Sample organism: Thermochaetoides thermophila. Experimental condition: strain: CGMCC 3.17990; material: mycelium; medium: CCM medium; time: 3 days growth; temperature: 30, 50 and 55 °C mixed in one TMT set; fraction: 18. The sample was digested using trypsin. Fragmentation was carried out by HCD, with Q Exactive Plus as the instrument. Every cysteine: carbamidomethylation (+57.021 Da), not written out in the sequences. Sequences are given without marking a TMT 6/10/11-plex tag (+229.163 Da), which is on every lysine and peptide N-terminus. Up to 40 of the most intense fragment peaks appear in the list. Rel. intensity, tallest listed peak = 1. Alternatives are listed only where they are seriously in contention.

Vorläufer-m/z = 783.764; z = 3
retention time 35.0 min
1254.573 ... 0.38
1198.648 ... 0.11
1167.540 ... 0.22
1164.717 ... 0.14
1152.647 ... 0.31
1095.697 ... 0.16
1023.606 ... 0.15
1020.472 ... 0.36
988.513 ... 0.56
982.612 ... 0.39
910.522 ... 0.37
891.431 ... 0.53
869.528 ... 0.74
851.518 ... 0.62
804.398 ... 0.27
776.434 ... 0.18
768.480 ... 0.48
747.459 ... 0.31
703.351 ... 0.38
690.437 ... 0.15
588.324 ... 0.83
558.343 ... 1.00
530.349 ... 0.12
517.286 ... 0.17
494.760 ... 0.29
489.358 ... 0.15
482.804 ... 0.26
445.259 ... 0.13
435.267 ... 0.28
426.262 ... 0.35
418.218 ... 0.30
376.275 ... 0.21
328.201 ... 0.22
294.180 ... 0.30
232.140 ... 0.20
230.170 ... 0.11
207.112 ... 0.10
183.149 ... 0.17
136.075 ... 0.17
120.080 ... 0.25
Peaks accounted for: 120.080 immonium F, 230.170 tag ion, 232.140 y2, 418.218 y3, 445.259 b2, 517.286 y4, 530.349 a3, 558.343 b3, 588.324 y5, 703.351 y6, 768.480 b5, 804.398 y7, 851.518 b6-18, 869.528 b6, 891.431 y8, 982.612 b7, 1020.472 y9, 1095.697 b8, 1164.717 b9-18, 1167.540 y10, 1254.573 y11
Best match: TNLPITLLSFESTN(+0.98)AVWGR (90%)
Chemical formula: C104[13C]4H170N25[15N]O32 | Monoisotopic mass: 2348.2579 Da | Matched intensity: 63% | Backbone bonds with an ion: 15 of 18 | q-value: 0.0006 | Protein match: amidase (CTHT_0059210, G0SD75) | Taxon: Chaetomium thermophilum | Neutral mass: 2348.270 Da | Stretches of unproven order: T1-N2, P4-I5, G18-R19